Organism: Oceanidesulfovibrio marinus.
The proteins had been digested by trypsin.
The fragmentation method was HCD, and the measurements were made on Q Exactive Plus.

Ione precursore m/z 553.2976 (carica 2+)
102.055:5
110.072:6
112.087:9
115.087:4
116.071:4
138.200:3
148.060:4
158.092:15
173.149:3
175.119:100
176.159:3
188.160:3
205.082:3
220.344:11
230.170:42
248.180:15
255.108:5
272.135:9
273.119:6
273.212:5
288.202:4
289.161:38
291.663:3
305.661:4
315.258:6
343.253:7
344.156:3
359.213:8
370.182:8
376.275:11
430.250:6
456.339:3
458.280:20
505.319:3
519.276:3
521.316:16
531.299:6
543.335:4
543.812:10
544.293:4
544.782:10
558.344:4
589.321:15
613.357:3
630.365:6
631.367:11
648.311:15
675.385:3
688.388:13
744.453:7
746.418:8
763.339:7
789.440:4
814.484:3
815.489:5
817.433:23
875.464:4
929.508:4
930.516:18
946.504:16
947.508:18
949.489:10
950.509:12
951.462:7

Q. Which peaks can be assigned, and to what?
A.
mz,ion
102.055,imm(E)
112.087,imm(R-NH3)
158.092,y1-NH3
175.119,y1
230.170,whole tag
272.135,y2-NH3
289.161,y2
315.258,a1
343.253,b1
458.280,b2
544.293,prec-H2O²⁺
544.782,prec-NH3²⁺
589.321,b3
648.311,y5
688.388,b4
763.339,y6
789.440,a5
817.433,b5

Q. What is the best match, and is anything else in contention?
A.
* [+229.1629]-IDMVENR [99%]
Likely also present: [+229.1629]-EALSLADR, 2+, precursor 552.32. Ions: b2 430.250, b3 543.335, b4 630.365, b6 814.484, b7 929.508